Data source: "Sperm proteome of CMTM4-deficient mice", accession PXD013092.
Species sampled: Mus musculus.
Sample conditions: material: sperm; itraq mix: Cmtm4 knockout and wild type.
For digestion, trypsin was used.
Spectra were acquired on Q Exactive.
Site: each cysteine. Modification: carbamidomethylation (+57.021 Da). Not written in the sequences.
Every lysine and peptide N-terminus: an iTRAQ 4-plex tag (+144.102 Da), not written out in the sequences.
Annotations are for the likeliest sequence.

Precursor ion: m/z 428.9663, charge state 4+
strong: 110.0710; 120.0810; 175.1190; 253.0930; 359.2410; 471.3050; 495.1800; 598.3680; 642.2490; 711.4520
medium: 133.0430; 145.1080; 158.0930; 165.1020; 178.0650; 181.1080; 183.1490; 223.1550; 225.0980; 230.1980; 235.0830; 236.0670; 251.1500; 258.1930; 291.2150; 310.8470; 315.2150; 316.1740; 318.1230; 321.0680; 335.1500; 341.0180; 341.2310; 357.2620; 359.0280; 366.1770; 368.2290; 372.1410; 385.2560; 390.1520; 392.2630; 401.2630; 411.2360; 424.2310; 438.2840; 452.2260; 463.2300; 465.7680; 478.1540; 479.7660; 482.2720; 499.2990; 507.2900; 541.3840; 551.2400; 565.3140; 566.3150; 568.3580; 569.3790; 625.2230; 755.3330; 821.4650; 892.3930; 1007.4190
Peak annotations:
175.1190	y1
335.1500	y2
495.1800	y3
642.2490	y4
755.3330	y5
892.3930	y6
1007.4190	y7
258.1930	b1
359.2410	b2
569.3790	b4
821.4650	b6
411.2360	b6^2
479.7660	b7^2
158.0930	y1-NH3
318.1230	y2-NH3
478.1540	y3-NH3
625.2230	y4-NH3
341.2310	b2-H2O
438.2840	b3-H2O
230.1980	a1
541.3840	a4
223.1550	int. IH-CO
225.0980	int. HD-CO
251.1500	int. IH
253.0930	int. HD
321.0680	int. CC
366.1770	int. IHD
390.1520	int. HDH
463.2300	int. PIHD
110.0710	imm H
120.0810	imm F
133.0430	imm C(cam)
145.1080	cleaved tag
Hits:
* LTPIHDHIFCCR (prob. 0.99)
Modifications: only the fixed ones
Chemical formula: C72[13C]3H117N22[15N]O19S2
Intensity explained: 60%
Backbone bonds with an ion: 10 of 11
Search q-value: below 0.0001
Source protein: Proteasome subunit beta type-6 (Psmb6, Q60692)
Protein positions: 67-78
Species: Mus musculus
Observed mass: 1711.836 Da